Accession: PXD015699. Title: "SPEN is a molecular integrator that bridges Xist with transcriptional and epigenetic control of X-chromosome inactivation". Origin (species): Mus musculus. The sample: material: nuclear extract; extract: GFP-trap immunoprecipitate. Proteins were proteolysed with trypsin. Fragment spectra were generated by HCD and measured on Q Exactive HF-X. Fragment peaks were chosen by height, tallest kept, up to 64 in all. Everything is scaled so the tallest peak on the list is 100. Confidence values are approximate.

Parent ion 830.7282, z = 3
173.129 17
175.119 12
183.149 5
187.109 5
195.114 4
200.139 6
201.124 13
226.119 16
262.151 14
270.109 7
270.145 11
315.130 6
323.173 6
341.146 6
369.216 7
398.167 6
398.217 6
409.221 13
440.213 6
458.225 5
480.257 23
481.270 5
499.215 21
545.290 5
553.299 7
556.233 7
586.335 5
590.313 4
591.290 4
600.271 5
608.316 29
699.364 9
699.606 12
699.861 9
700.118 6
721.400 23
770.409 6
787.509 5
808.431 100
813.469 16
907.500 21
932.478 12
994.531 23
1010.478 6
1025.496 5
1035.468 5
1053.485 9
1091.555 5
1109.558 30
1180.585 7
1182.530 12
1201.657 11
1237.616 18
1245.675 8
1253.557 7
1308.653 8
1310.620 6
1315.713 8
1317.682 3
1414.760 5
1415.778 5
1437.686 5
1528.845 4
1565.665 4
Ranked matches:
- GDPAGTGPEASLEAGADSVSLQAFSR | confident
Chemical formula: C104H164N30O41 | Calculated monoisotopic mass: 2489.1670 Da | Precursor mass error: -1.7 ppm | Share of listed intensity explained: 69% | Bonds covered: 19 of 25 | From protein: RNA-binding protein 10 (Rbm10, Q99KG3) | Position in protein: 472-497 | Taxon: Mus musculus | Neutral mass: 2489.163 Da
Identified fragments: y1 at 175.12 | y2 at 262.15 | y3 at 409.22 | y4 at 480.26 | y5 at 608.32 | y6 at 721.40 | y7 at 808.43 | y8 at 907.50 | y9 at 994.53 | y10 at 1109.56 | y11 at 1180.59 | y12 at 1237.62 | y13 at 1308.65 | y14 at 1437.69 | b3 at 270.11 | b4 at 341.15 | b5 at 398.17 | b6 at 499.22 | b7 at 556.23 | b12 at 1053.49 | b13 at 1182.53 | b14 at 1253.56 | y5-NH3 at 591.29 | y10-H2O at 1091.56 | b12-H2O at 1035.47 | b18-H2O at 1565.67 | a12 at 1025.50 | internal SL-CO at 173.13 | internal SV at 187.11 | internal SL at 201.12 | internal PAG at 226.12 | internal AGAD at 315.13